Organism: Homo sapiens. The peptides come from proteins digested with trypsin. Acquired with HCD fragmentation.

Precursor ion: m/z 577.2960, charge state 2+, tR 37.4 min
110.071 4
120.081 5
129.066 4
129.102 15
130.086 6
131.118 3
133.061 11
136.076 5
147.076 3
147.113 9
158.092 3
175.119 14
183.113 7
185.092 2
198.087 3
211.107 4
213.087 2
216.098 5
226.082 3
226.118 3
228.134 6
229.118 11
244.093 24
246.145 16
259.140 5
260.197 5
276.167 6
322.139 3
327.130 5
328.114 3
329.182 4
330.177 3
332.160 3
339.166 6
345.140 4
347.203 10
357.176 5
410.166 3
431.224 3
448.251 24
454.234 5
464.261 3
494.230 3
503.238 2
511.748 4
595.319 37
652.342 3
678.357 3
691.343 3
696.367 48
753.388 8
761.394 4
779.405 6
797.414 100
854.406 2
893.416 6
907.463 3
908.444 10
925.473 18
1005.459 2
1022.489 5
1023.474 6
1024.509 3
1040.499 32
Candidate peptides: {"LN[Deamidated]QTTFTATR": "very strong, 99%"}
Modifications: deamidation on N2; Chemical formula: C49H80N14O18; Theoretical neutral mass: 1152.5775 Da; Precursor mass error: -0.0 ppm; Share of listed intensity explained: 73%; Backbone bonds with an ion: 9 of 9; Protein's organism: Homo sapiens; Residues whose order the peaks leave open: none
Assignments: 120.081 (imm F); 158.092 (y1-NH3); 175.119 (y1); 211.107 (b2-H2O); 216.098 (int. N[Deamidated]Q-CO); 229.118 (b2); 244.093 (int. N[Deamidated]Q); 259.140 (y2-NH3); 276.167 (y2); 327.130 (int. N[Deamidated]QT-H2O); 329.182 (a3); 330.177 (y3-NH3); 339.166 (b3-H2O); 345.140 (int. N[Deamidated]QT); 347.203 (y3); 357.176 (b3); 431.224 (y4-NH3); 448.251 (y4); 454.234 (y8-H2O(2+)); 511.748 (y9-H2O(2+)); 595.319 (y5); 678.357 (y6-H2O); 696.367 (y6); 779.405 (y7-H2O); 797.414 (y7); 907.463 (y8-H2O); 908.444 (y8-NH3); 925.473 (y8); 1022.489 (y9-H2O); 1023.474 (y9-NH3); 1040.499 (y9)